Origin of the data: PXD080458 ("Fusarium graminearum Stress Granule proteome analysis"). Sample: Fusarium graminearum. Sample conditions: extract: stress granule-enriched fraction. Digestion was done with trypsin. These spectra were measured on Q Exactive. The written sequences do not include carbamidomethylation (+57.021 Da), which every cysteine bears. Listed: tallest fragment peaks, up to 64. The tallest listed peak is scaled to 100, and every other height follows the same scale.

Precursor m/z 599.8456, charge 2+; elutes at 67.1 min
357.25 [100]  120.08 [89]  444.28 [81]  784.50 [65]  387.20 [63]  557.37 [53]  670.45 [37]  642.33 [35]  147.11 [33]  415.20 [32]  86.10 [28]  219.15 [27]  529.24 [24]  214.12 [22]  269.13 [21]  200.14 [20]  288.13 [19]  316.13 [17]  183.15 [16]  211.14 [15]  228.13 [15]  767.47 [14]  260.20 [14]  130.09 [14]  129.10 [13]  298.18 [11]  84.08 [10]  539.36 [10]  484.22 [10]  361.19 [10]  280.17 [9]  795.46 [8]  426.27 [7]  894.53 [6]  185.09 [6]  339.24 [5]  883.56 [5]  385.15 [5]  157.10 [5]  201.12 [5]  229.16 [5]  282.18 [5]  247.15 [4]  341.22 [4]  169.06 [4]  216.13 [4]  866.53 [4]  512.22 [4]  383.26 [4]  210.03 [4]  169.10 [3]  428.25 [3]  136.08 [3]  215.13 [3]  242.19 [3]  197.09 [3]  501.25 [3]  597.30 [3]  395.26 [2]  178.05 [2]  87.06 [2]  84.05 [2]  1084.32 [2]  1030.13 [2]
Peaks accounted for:
m/z 147.11: y1+ +K
m/z 260.20: y2+ +L
m/z 357.25: y3+ +P
m/z 444.28: y4+ +S
m/z 557.37: y5+ +L
m/z 670.45: y6+ +I
m/z 784.50: y7+ +N
m/z 883.56: y8+ +V
m/z 169.06: b2+ +(-17.03)-QG
m/z 316.13: b3+ +F
m/z 415.20: b4+ +V
m/z 529.24: b5+ +N
m/z 642.33: b6+ +I
m/z 129.10: y1-H2O+
m/z 130.09: y1-NH3+
m/z 242.19: y2-H2O+
m/z 339.24: y3-H2O+
m/z 426.27: y4-H2O+
m/z 539.36: y5-H2O+
m/z 767.47: y7-NH3+
m/z 866.53: y8-NH3+
m/z 512.22: b5-NH3+
m/z 84.05: a1+
m/z 288.13: a3+
m/z 387.20: a4+
m/z 501.25: a5+
m/z 157.10: internal SP-CO
m/z 183.15: internal PL-CO
m/z 185.09: internal SP
m/z 200.14: internal NI-CO
m/z 201.12: internal LS
m/z 211.14: internal PL
m/z 214.12: internal VN
m/z 219.15: internal FV-CO
m/z 228.13: internal NI
m/z 247.15: internal FV
m/z 280.17: internal LSP-H2O
m/z 298.18: internal LSP
m/z 341.22: internal NIL
m/z 361.19: internal FVN
m/z 428.25: internal NILS
m/z 84.08: K-NH3 immonium
m/z 86.10: L/I immonium
m/z 87.06: N immonium
m/z 120.08: F immonium
Proposed peptides:
  (-17.03)-QGFVNILSPLK, probability 99%
Chemical formula: C57H91N13O15
Precursor mass error: +0.7 ppm
Cleavages seen: 9 of 10
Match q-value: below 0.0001
Protein match: Pirin N-terminal domain-containing protein (FUG_LOCUS537, A0A4U9F6C7)
Location: 167-177
Order not shown by the fragments: Q1-G2